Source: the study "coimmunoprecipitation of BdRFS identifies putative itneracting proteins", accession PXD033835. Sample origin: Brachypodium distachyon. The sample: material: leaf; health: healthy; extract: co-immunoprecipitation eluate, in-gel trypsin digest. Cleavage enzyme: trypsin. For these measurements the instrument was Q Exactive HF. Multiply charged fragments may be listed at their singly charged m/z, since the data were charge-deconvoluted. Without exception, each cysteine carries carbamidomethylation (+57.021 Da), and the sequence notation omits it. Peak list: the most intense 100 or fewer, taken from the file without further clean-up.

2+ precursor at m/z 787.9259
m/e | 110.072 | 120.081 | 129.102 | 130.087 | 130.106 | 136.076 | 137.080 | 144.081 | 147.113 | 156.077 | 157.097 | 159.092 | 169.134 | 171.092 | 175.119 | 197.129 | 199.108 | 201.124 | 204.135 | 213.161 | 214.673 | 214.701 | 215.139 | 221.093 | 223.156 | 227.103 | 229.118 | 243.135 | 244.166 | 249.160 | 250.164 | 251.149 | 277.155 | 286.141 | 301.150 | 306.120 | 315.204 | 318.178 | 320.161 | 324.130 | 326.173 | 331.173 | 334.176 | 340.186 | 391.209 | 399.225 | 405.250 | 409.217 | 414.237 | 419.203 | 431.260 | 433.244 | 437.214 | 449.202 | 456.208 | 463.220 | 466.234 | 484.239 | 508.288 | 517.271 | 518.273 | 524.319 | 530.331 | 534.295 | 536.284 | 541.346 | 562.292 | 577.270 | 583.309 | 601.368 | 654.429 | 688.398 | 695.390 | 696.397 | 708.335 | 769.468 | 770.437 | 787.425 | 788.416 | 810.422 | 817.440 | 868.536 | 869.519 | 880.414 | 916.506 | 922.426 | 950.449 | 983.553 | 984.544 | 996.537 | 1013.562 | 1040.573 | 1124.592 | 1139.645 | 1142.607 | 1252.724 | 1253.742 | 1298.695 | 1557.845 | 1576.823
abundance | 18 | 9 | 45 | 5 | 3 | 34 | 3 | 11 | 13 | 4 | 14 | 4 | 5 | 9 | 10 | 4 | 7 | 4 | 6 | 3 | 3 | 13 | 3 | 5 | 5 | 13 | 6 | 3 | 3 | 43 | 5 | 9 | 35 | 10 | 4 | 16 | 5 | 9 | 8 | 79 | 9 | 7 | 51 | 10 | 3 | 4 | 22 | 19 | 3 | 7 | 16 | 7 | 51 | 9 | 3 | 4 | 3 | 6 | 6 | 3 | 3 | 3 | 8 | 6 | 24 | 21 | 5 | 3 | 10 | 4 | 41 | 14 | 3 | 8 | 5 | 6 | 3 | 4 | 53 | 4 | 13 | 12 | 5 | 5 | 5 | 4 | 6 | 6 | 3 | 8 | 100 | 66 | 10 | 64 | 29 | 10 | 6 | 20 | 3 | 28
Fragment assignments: y1-H2O = 129.102 | y1-NH3 = 130.087 | y1-H2O 13C = 130.106 | Y immonium = 136.076 | Y immonium 13C = 137.080 | y1 = 147.113 | y2 = 204.135 | a2 = 249.160 | a2 13C = 250.164 | b2 = 277.155 | int(GVE) = 286.141 | y3-NH3 = 301.150 | y3 = 318.178 | int(YGV) = 320.161 | int(VEP) = 326.173 | b3 = 334.176 | a4 = 405.250 | y4-NH3 = 414.237 | y4 = 431.260 | b4 = 433.244 | int(YGVE) = 449.202 | int(PVESA) = 484.239 | y5 = 530.331 | a5 = 534.295 | b5 = 562.292 | int(PVESAV) = 583.309 | y6 = 601.368 | y7 = 688.398 | y8 = 817.440 | y9 = 916.506 | y10-NH3 = 996.537 | y10 = 1013.562 | y11-H2O = 1124.592 | y11 = 1142.607 | y13 = 1298.695
Best candidate: LYGVEPVESAVLNGK
Chance of being right: 99%
Competing matches: none in contention
Modifications: none
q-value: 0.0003
From protein: Cysteine synthase (LOC100834135, A0A0Q3HC79)
Precursor neutral mass: 1573.837 Da
Stretches of unproven order: L1-Y2